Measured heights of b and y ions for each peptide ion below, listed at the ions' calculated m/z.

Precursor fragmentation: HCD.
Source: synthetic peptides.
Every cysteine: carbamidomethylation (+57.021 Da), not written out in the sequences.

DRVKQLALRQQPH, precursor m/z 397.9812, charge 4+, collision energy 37
156.077 819 y1
250.153 30 b4++
253.130 539 y2
272.135 999 b2
314.182 150 b5++
333.178 30 y5++
370.724 30 b6++
371.204 270 b3
389.720 130 y6++
403.579 50 b10+++
425.238 320 y7++
481.780 130 y8++
499.299 480 b4
540.835 40 b9++
604.865 50 b10++
627.357 80 b5
665.348 40 y5
778.432 60 y6
811.478 20 b7
849.469 110 y7

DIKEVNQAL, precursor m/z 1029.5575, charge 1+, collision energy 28
357.213 420 b3
445.241 140 y4
486.256 839 b4
544.309 100 y5
585.324 999 b5
699.367 400 b6
801.446 519 y7
827.426 529 b7
898.463 619 b8
914.531 220 y8

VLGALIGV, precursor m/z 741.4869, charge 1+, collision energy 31
175.108 30 y2
213.160 130 b2
270.181 270 b3
288.192 90 y3
341.218 999 b4
401.276 50 y4
454.302 949 b5
567.386 130 b6
624.408 40 b7

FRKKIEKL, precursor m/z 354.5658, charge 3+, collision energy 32
132.102 624 y1
216.640 42 b3++
251.665 28 y4++
260.197 666 y2
280.687 694 b4++
304.177 611 b2
337.229 416 b5++
389.239 361 y3
401.750 541 b6++
432.272 791 b3
465.798 555 b7++
502.324 166 y4
560.367 999 b4
673.451 291 b5
802.493 708 b6

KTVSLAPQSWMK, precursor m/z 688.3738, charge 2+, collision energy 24
147.113 190 y1
230.150 230 b2
278.153 160 y2
329.218 140 b3
416.250 90 b4
464.233 30 y3
529.334 320 b5
551.265 100 y4
600.372 450 b6
776.376 999 y6
825.483 30 b8
847.413 729 y7
960.497 230 y8
1047.529 619 y9
1098.594 130 b10
1146.598 549 y10
1229.635 230 b11
1247.645 659 y11

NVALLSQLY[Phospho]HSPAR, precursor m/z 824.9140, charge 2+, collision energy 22
214.119 130 b2
285.156 220 b3
343.209 300 y3
398.240 529 b4
430.241 430 y4
511.324 350 b5
567.300 270 y5
569.756 130 y9++
626.298 200 y10++
682.840 340 y11++
718.358 999 y12++
726.414 250 b7
810.329 450 y6
839.499 220 b8
923.414 310 y7
1051.472 140 y8
1138.504 769 y9
1219.587 280 b10
1251.588 290 y10
1306.619 300 b11

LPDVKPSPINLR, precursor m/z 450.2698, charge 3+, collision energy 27
211.144 62 b2
306.695 146 y5++
398.737 83 y7++
402.246 146 y3
417.740 42 b8++
462.785 167 y8++
512.319 167 y9++
515.330 62 y4
569.833 354 y10++
612.383 167 y5
618.359 999 y11++
699.415 42 y6
796.468 750 y7
924.562 42 y8

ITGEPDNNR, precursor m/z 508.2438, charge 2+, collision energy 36
175.119 70 y1
215.139 200 b2
272.160 20 b3
289.162 30 y2
308.146 150 y5++
401.203 20 b4
403.205 370 y3
518.232 70 y4
615.284 999 y5
744.327 40 y6
801.349 559 y7
902.396 320 y8

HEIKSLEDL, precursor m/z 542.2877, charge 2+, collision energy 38
132.102 310 y1
247.129 270 y2
267.109 999 b2
298.164 80 b5++
354.706 70 b6++
376.171 30 y3
380.193 559 b3
419.227 90 b7++
476.740 200 b8++
508.288 120 b4
595.320 120 b5
704.383 150 y6
708.404 90 b6
817.467 70 y7
837.446 80 b7
946.509 40 y8
952.473 40 b8

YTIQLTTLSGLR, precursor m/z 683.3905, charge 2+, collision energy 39
175.119 320 y1
265.118 440 b2
288.203 30 y2
345.224 110 y3
378.202 40 b3
432.257 290 y4
506.261 40 b4
545.341 210 y5
646.388 390 y6
747.436 999 y7
860.520 909 y8
988.579 659 y9
1101.663 220 y10
1202.710 60 y11